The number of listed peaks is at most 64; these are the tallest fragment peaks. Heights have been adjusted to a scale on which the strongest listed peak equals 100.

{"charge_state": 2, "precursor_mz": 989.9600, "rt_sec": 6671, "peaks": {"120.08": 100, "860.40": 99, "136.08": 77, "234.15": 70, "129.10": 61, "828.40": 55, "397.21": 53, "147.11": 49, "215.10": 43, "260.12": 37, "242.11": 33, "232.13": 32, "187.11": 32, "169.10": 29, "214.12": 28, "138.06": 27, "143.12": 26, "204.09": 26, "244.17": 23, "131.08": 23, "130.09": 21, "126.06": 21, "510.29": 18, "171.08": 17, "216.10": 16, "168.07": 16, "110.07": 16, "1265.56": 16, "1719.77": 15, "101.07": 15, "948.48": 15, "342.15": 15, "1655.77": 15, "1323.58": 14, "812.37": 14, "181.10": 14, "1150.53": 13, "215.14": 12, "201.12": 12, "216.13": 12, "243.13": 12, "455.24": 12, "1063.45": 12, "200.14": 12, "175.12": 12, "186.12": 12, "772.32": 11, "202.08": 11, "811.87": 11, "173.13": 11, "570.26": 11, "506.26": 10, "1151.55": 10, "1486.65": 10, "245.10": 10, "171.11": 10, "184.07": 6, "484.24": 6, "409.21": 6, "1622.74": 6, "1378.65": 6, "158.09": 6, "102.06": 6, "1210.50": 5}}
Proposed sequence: [Carbamidomethyl]-TTPPM[Oxidation]LDSDGSFFLYSK 0.65
Neutral mass: 1977.905 Da
Peak assignments:
  120.08 immonium F
  129.10 y1-H2O
  130.09 y1-NH3
  131.08 a1
  136.08 immonium Y
  147.11 y1
  216.13 y2-H2O
  232.13 a2
  234.15 y2
  242.11 b2-H2O
  245.10 internal PM[Oxidation]
  260.12 b2
  342.15 internal PPM[Oxidation]
  397.21 y3
  455.24 internal PPM[Oxidation]L
  510.29 y4
  570.26 internal PPM[Oxidation]LD
  811.87 y14 2+
  812.37 y14 2+ iso1
  828.40 y15-CH4SO 2+
  860.40 y15 2+
  948.48 y8
  1150.53 y10
  1265.56 y11
  1378.65 y12
  1622.74 y14
  1719.77 y15

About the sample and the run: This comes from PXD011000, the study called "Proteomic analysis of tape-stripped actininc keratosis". Species sampled: Homo sapiens. Recorded for this sample: material: skin stratum corneum (tape strip); clinical group: actinic keratosis lesion. The digestion used trypsin. Acquisition details: instrument Q Exactive, fragmentation HCD.